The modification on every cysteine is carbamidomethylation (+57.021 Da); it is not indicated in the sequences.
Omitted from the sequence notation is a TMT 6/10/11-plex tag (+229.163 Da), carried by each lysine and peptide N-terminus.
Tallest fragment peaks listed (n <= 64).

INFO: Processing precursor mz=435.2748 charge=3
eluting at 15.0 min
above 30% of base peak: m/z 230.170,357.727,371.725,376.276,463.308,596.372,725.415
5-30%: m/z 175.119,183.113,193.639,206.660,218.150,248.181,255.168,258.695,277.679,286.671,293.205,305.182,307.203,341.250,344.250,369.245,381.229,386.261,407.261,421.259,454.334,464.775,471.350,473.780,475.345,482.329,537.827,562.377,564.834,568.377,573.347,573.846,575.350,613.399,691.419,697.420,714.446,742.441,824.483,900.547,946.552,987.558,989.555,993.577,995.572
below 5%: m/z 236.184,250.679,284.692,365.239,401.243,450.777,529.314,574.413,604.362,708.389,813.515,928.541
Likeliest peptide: RLNEVSK
Chance of being right: 99%
Molecular formula: C51[13C]8H104N14[15N]2O16
Precursor error: +0.0 ppm
Matched intensity: 49%
Order taken from the database: L2-N3
Labelled peaks: y(1) (376.28), y(2) (463.31), y(3) (562.38), y(4) (691.42), b(1)(2+) (193.64), b(3) (613.40), b(3)(2+) (307.20), b(4) (742.44), b(4)(2+) (371.73), b(5)(2+) (421.26), b(6) (928.54), b(6)(2+) (464.78), b(2)-NH3 (482.33), b(3)-NH3 (596.37), b(4)-NH3 (725.42), b(5)-NH3 (824.48), a(4) (714.45), a(6) (900.55), intact tag (230.17)

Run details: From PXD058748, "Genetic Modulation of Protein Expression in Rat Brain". Sample: Rattus norvegicus. Conditions of this sample: material: whole brain. The peptides result from digestion with trypsin. Recorded with HCD fragmentation (instrument: Orbitrap Fusion).